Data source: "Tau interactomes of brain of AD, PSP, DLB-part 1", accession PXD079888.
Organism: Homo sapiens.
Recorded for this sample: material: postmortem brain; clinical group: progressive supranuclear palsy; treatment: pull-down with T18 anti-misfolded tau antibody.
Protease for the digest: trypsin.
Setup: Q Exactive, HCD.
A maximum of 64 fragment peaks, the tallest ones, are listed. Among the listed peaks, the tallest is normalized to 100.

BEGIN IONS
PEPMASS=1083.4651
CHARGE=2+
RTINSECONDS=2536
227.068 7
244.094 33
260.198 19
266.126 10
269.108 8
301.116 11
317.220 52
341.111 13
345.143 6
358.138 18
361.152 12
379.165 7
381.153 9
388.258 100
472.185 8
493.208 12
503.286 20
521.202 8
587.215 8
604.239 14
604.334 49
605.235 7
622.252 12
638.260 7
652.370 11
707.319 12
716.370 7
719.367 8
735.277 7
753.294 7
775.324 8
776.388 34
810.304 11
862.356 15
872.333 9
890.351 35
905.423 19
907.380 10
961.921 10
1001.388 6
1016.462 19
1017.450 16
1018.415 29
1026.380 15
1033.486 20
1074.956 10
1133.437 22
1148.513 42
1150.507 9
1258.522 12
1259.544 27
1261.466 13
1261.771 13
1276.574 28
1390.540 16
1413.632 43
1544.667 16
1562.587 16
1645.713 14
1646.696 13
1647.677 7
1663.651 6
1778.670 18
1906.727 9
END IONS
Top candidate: DQGGYTMHQDQEGDTDAGLK
Confidence: high
Modifications: none
Molecular formula: C87H132N26O37S
Calculated monoisotopic mass: 2164.8967 Da
Precursor error: +8.7 ppm
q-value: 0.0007
Source protein: Microtubule-associated protein tau (MAPT, P10636)
Residues: 25-44
Organism: Homo sapiens
Neutral mass: 2164.916 Da
Interpreted peaks:
260.198	y2
317.220	y3
388.258	y4
503.286	y5
604.334	y6
719.367	y7
776.388	y8
905.423	y9
1033.486	y10
1148.513	y11
1276.574	y12
1413.632	y13
707.319	y13 2+
1544.667	y14
1645.713	y15
961.921	y18 2+
244.094	b2
301.116	b3
358.138	b4
521.202	b5
622.252	b6
753.294	b7
890.351	b8
1018.415	b9
1133.437	b10
1390.540	b12
1562.587	b14
1663.651	b15
1778.670	b16
1906.727	b18
1016.462	y10-NH3
1259.544	y12-NH3
227.068	b2-NH3
341.111	b4-NH3
604.239	b6-H2O
735.277	b7-H2O
872.333	b8-H2O
1001.388	b9-NH3
493.208	a5
862.356	a8
1074.956	p-NH3 2+
266.126	HQ internal
269.108	MH internal
345.143	TDAG internal
379.165	GGYT internal
381.153	HQD internal